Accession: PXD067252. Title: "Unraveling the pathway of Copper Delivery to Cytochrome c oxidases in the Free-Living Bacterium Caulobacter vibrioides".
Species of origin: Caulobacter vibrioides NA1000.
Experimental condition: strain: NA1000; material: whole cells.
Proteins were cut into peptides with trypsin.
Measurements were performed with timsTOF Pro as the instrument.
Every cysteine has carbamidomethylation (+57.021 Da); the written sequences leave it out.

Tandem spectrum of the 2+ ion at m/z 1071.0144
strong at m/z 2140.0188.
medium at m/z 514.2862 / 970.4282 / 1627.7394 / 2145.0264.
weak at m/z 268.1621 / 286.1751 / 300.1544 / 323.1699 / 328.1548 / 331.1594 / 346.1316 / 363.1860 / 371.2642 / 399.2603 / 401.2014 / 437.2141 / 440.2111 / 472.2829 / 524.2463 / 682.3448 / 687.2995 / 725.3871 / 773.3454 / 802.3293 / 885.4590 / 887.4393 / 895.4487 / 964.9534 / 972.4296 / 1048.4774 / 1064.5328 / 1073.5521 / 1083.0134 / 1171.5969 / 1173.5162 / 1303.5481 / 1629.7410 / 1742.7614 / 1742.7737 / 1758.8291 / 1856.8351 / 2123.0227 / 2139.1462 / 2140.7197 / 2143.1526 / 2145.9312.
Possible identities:
- LTAIDPGGLEGFPADYSFDR [65%]
- LTALDPGGLEGFPADYSFDR [30%]
Fragment assignments for the first candidate: y3 at 437.2141, y4 at 524.2463, y5 at 687.2995, y6 at 802.3293, y8 at 970.4282, y11 at 1303.5481, y15 at 1627.7394, y16 at 1742.7614, b3 at 286.1751, b4 at 399.2603, b5 at 514.2862, b8 at 725.3871, b12 at 1171.5969, b3-H2O at 268.1621, a4 at 371.2642, internal AID at 300.1544, internal TAID at 401.2014